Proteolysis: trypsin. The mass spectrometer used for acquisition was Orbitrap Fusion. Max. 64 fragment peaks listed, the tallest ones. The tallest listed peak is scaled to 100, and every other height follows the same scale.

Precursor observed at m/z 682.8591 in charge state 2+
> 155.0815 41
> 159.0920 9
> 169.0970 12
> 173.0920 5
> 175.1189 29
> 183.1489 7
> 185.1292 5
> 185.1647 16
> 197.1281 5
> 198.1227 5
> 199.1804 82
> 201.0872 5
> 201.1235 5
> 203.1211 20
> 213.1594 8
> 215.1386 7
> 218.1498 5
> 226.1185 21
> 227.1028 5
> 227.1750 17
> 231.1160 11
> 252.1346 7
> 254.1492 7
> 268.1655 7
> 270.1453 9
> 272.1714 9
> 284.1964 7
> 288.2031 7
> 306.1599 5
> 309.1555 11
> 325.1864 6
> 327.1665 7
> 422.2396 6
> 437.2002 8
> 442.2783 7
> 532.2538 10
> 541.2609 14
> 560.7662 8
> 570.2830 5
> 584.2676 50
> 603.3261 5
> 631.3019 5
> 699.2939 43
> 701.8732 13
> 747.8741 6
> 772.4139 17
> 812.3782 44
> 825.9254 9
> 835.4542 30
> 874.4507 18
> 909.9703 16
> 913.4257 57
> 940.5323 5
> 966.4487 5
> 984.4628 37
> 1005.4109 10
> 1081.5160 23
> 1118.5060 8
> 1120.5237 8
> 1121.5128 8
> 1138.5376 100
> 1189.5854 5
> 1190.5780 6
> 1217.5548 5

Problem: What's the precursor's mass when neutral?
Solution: Taking the proton mass 1.00728 off the m/z and then multiplying by 2 gives 1363.704 Da.

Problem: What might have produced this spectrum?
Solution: LIGPATLDFMMR
Match confidence: 0.99

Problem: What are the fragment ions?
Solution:
- y10, 1138.5376
- a2, 199.1804
- y7, 913.4257
- y4, 584.2676
- y6, 812.3782
- y5, 699.2939
- int. GP, 155.0815
- y8, 984.4628
- y1, 175.1189
- y9, 1081.5160
- int. GPA, 226.1185
- b2, 227.1750
- y9^2, 541.2609
- int. PA, 169.0970
- y9-H2O^2, 532.2538
- int. PAT, 270.1453
- y10-H2O^2, 560.7662
- y3, 437.2002
- y10-NH3, 1121.5128
- y10-H2O, 1120.5237
- int. TL, 215.1386
- int. GPAT, 327.1665
- b3, 284.1964
- int. IGP, 268.1655
- int. PAT-H2O, 252.1346
- y8-H2O, 966.4487
- y2, 306.1599
- int. AT, 173.0920
- int. TL-H2O, 197.1281

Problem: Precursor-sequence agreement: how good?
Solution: The calculated value is m/z 682.8569, and the resulting error is +3.2 ppm.